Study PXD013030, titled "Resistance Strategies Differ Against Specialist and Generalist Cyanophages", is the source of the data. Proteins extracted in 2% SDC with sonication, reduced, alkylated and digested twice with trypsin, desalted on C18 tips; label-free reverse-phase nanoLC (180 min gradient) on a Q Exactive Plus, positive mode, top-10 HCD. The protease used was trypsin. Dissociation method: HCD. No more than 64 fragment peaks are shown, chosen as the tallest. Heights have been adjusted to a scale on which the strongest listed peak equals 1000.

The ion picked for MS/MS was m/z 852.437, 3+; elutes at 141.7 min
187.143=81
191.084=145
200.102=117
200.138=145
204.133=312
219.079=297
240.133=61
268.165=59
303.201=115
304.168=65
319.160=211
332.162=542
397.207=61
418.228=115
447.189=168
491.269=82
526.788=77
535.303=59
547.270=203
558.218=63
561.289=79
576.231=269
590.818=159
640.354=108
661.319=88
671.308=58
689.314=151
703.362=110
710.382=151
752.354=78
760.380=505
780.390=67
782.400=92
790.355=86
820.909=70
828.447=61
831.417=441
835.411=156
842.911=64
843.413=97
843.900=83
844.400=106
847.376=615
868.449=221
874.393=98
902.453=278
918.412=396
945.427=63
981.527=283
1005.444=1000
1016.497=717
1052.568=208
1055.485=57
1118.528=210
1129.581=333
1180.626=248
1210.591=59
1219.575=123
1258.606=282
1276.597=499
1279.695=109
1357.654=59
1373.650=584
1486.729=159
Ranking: {"AKPIADSNAIAQVGTISAGNDEEVGK": "98%"}
Modifications: none | Formula: C107H179N31O41 | Calculated mass: 2554.2875 Da | Bond coverage: 15 of 25 | Peptide ends: one end was not made by the enzyme
Marked peaks: {"y2": 204.133, "y3": 303.201, "y5": 561.289, "y7": 790.355, "y8": 847.376, "y9": 918.412, "y10": 1005.444, "y11": 1118.528, "y12": 1219.575, "y13": 1276.597, "b2": 200.138, "b9": 868.449, "b10": 981.527, "b10++": 491.269, "b11": 1052.568, "b11++": 526.788, "b12": 1180.626, "b12++": 590.818, "b13": 1279.695, "b13++": 640.354, "y14-H2O": 1357.654, "b8-NH3": 780.390, "b15-H2O++": 710.382, "int(AQ)": 200.102, "int(PIAD)": 397.207}